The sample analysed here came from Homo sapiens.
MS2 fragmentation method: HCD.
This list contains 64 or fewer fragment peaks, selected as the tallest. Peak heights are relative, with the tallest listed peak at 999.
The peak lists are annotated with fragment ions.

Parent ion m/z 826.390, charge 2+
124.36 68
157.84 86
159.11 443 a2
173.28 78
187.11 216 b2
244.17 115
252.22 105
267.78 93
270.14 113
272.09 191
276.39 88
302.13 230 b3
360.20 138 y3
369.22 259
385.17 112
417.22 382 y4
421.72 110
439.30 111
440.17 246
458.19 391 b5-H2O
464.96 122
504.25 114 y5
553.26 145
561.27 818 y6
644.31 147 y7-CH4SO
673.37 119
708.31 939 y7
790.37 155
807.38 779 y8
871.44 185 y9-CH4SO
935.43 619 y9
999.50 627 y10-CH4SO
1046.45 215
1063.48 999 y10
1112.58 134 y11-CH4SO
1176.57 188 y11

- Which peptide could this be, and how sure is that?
  SVDSSIQQVM(ox)GSGGQR [0.99]

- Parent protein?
  GA-binding protein subunit beta-2 (GABPB2, Q8TAK5), residues 256 to 271.

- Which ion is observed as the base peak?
  Ion: y10. m/z: 1063.48. Corresponds to the last 10 residues (QQVMGSGGQR), charge 1+.